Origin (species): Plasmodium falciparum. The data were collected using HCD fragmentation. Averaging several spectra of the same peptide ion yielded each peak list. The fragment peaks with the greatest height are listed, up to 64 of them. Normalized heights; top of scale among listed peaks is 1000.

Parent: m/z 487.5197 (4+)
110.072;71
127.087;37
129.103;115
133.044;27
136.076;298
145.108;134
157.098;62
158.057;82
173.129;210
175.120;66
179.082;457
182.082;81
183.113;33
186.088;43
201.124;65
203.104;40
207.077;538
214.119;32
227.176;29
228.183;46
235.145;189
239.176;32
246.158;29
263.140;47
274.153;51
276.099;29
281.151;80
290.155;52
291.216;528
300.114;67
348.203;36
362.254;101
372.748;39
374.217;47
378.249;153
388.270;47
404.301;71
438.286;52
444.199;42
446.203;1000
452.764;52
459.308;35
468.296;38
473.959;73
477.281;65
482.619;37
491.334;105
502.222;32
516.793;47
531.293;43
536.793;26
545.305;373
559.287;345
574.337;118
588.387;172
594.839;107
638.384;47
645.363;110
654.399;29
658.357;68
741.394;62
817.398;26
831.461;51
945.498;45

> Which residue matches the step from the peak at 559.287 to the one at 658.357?
Observed 99.070, residue mass 99.068, matched to valine (V).

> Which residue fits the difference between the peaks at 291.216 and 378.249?
The gap amounts to 87.033; the matching residue is serine (S) at residue mass 87.032.

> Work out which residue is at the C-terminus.
K (lysine).

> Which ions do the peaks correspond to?
y1: 291.216
y2: 378.249
y3: 491.334
y4: 588.387
y5^2: 372.748
y6^2: 452.764
y7^2: 516.793
y8^2: 545.305
y9^2: 594.839
y10^2: 645.363
b1: 274.153
b3: 446.203
b4: 559.287
b5: 658.357
y8-17^2: 536.793
b6-18: 741.394
a1: 246.158
a4: 531.293
VG-28 internal: 129.103
VG internal: 157.098
VT-28 internal: 173.129
VT-18 internal: 183.113
GQ internal: 186.088
VT internal: 201.124
GQC(cam)R internal: 502.222
immonium C(cam): 133.044
cleaved tag: 145.108

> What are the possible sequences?
1. (itraq4)-EGDIVTVGQC(cam)RPLSK(itraq4): 99%